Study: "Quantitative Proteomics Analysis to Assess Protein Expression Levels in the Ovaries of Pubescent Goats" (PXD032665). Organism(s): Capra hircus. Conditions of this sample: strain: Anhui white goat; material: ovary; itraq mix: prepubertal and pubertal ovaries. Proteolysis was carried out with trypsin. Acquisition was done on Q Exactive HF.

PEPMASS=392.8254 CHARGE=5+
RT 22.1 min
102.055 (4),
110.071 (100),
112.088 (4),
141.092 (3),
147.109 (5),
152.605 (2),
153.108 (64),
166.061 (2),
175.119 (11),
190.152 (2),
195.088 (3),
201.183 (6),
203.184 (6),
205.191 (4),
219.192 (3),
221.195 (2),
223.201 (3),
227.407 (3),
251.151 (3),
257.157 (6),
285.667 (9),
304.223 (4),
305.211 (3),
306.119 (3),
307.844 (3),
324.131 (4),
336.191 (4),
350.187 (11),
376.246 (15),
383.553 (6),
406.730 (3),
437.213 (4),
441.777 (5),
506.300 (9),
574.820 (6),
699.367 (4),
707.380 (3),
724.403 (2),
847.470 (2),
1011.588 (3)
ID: [iTRAQ8plex]-AHGELHEQFK[iTRAQ8plex]R [0.99]
Molecular formula: C73[13C]14H138N26[15N]2O23
Backbone bonds with an ion: 8 of 10
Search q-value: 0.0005
Neutral mass: 1959.091 Da
Order not fixed by the main ion series: Q8-K10
Annotated peaks:
102.055 (4) imm(E),
110.071 (100) imm(H),
112.088 (4) imm(R-NH3),
141.092 (3) none,
147.109 (5) none,
152.605 (2) none,
153.108 (64) none,
166.061 (2) none,
175.119 (11) y1,
190.152 (2) none,
195.088 (3) internal-HG,
201.183 (6) none,
203.184 (6) none,
205.191 (4) none,
219.192 (3) none,
221.195 (2) none,
223.201 (3) none,
227.407 (3) none,
251.151 (3) internal-LH,
257.157 (6) b2²⁺,
285.667 (9) b3²⁺,
304.223 (4) none,
305.211 (3) whole tag,
306.119 (3) internal-HGE-H2O,
307.844 (3) none,
324.131 (4) internal-HGE,
336.191 (4) none,
350.187 (11) b4²⁺,
376.246 (15) b1,
383.553 (6) y6³⁺,
406.730 (3) b5²⁺,
437.213 (4) internal-HGEL,
441.777 (5) y4²⁺,
506.300 (9) y5²⁺,
574.820 (6) y6²⁺,
699.367 (4) b4,
707.380 (3) none,
724.403 (2) y9²⁺,
847.470 (2) none,
1011.588 (3) y5